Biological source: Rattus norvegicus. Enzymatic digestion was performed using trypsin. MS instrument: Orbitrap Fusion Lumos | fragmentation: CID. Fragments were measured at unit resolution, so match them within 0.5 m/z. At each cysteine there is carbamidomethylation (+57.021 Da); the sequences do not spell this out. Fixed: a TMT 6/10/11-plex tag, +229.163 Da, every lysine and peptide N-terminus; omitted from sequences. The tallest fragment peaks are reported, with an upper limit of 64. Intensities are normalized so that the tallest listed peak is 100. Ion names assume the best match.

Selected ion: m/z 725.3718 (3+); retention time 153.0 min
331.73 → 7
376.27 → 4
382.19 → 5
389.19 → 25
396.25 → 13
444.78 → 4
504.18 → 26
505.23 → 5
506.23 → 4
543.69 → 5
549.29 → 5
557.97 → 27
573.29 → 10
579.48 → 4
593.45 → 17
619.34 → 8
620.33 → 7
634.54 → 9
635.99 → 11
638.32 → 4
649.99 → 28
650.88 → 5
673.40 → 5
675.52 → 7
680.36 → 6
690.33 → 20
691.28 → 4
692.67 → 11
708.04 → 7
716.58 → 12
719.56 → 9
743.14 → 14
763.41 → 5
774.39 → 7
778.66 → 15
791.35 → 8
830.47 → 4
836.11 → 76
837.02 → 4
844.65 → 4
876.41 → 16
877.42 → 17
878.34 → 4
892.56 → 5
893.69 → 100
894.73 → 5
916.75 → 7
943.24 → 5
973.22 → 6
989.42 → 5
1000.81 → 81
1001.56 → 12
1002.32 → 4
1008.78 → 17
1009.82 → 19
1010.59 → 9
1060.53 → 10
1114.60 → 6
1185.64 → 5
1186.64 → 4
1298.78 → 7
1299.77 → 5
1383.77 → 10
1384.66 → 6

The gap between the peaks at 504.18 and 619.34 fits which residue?
The match is aspartate (D): gap 115.16, residue mass 115.03.

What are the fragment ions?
{"389.19": "y(3) +VDR", "504.18": "y(4) +D", "619.34": "y(5) +D", "690.33": "y(6) +A", "876.41": "y(7) +W", "989.42": "y(8) +I", "1060.53": "y(9) +A", "1383.77": "y(12) +PPE", "692.67": "y(12)(2+)", "916.75": "y(15)(2+) +YRE", "331.73": "b(3)(2+) +LYR", "791.35": "b(4) +E", "396.25": "b(4)(2+)", "444.78": "b(5)(2+) +P", "1114.60": "b(7) +PE", "557.97": "b(7)(2+)", "1185.64": "b(8) +A", "593.45": "b(8)(2+)", "1298.78": "b(9) +I", "649.99": "b(9)(2+)", "743.14": "b(10)(2+) +W", "778.66": "b(11)(2+) +A", "836.11": "b(12)(2+) +D", "893.69": "b(13)(2+) +D", "943.24": "b(14)(2+) +V", "1000.81": "b(15)(2+) +D", "774.39": "b(4)-NH3", "634.54": "a(3)", "719.56": "parent-H2O(3+)", "505.23": "y(4) isotope", "691.28": "y(6) isotope", "1186.64": "b(8) isotope", "1299.77": "b(9) isotope", "1384.66": "y(12) isotope"}

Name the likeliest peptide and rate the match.
LYREPPEAIWADDVDR
Posterior probability: 0.99

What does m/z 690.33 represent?
m/z: 690.33 | Ion: y(6) | Description: the last 6 residues (ADDVDR), charge 1+

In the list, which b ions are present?
b3, b4, b5, b7, b8, b9, b10, b11, b12, b13, b14 and b15.

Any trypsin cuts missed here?
The number of missed sites is 1: after R3.

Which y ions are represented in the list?
y3, y4, y5, y6, y7, y8, y9, y12 and y15.